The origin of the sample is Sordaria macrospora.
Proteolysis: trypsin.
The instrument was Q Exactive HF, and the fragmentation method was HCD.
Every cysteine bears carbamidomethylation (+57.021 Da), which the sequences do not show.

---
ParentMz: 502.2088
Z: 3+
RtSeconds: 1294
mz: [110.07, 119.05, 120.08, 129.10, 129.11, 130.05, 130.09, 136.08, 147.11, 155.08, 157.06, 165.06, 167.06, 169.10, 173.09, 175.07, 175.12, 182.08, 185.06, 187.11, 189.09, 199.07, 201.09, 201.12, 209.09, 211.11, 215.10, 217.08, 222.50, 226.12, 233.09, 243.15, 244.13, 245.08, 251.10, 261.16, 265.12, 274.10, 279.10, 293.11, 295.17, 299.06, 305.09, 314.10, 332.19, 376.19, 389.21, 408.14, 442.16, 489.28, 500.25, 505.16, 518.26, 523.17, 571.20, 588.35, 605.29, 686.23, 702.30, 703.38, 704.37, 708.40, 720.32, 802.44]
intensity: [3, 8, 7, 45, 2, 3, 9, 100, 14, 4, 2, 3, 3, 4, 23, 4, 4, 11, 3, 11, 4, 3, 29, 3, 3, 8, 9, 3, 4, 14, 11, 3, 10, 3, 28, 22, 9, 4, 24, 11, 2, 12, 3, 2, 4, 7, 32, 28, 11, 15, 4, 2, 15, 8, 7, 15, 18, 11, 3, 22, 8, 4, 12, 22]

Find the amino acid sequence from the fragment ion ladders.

The precursor ion at m/z 502.2088 carries charge 3+, so its neutral mass is 1503.605 Da.

y series, reading in from the C-terminus, initial value water plus a proton (19.018):
y1 147.11: +128.09 = K
y2 261.16: +114.05 = N
y3 332.19: +71.03 = A
y4 389.21: +57.02 = G
y5 518.26: +129.05 = E
y6 605.29: +87.03 = S
y7 720.32: +115.03 = D
Mass difference, last y ion to MH+: 784.29 = a stretch that the mass alone does not identify

b series, N-terminal residue first, counted from a proton (1.007):
b2 279.10: +278.09 = a gap that fits D + Y, or F + M, or M + M(+15.99) (order open)
b3 442.16: +163.06 = Y
b4 571.20: +129.04 = E
b5 686.23: +115.03 = D

Joining the ladders at b 686.23 and y 720.32: 99.07 = V

These singly charged ions give only part of the sequence: <gap 278.09>YEDVDSEGANK.

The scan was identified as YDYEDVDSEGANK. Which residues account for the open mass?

278.09 Da is YD, whose residues add up to 278.090.
Calculated mass 1503.600 Da; observed 1503.605 Da.

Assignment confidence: confident
Fragment matches: 136.08 [immonium Y], 129.10 [y1-H2O], 389.21 [y4], 408.14 [internal DYE], 251.10 [a2], 279.10 [b2], 261.16 [y2], 605.29 [y6], 518.26 [y5], 147.11 [y1], 720.32 [y7], 686.23 [b5], 187.11 [internal DV-CO], 442.16 [b3], 293.11 [internal YE], 244.13 [y2-NH3], 265.12 [internal YE-CO], 130.09 [y1-NH3], 215.10 [internal DV], 523.17 [internal DYED], 571.20 [b4], 274.10 [internal SEG], 500.25 [y5-H2O], 189.09 [internal SE-CO], 332.19 [y3], 217.08 [internal SE], 702.30 [y7-H2O], 245.08 [internal ED], 199.07 [internal SE-H2O], 243.15 [y2-H2O]